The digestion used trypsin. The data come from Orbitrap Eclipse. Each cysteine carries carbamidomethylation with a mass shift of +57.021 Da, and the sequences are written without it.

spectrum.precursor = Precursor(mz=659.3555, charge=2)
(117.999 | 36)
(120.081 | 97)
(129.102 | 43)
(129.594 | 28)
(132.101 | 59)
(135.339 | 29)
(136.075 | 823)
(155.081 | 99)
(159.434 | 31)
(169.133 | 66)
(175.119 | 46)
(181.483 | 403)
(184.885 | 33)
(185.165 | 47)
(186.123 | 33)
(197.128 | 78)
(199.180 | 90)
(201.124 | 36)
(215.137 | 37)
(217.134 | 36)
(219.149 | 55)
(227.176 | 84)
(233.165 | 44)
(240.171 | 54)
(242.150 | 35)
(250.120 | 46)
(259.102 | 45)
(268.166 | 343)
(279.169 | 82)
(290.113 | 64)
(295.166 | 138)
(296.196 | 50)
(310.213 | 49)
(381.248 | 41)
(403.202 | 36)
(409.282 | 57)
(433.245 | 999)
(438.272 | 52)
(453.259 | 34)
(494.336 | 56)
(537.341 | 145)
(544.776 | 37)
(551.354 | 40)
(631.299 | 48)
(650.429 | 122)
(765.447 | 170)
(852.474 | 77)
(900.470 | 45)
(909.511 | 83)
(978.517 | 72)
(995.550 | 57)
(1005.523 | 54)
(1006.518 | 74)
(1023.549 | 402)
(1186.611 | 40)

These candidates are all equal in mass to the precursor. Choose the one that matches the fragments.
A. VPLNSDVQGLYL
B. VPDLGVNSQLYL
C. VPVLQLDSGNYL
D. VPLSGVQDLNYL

(C)
Count the b and y ions that match: 6 for A, 5 for B, 12 for C and 7 for D.

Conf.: secure, 99%
Matched peaks: 132.101 -> y1 +L; 295.166 -> y2 +Y; 197.128 -> b2 +VP; 296.196 -> b3 +V; 409.282 -> b4 +L; 537.341 -> b5 +Q; 650.429 -> b6 +L; 765.447 -> b7 +D; 852.474 -> b8 +S; 909.511 -> b9 +G; 1023.549 -> b10 +N; 1186.611 -> b11 +Y; 1005.523 -> b10-H2O; 1006.518 -> b10-NH3; 169.133 -> a2; 995.550 -> a10; 242.150 -> int(LQ); 259.102 -> int(SGN); 310.213 -> int(PVL); 438.272 -> int(PVLQ); 551.354 -> int(PVLQL); 136.075 -> Y immonium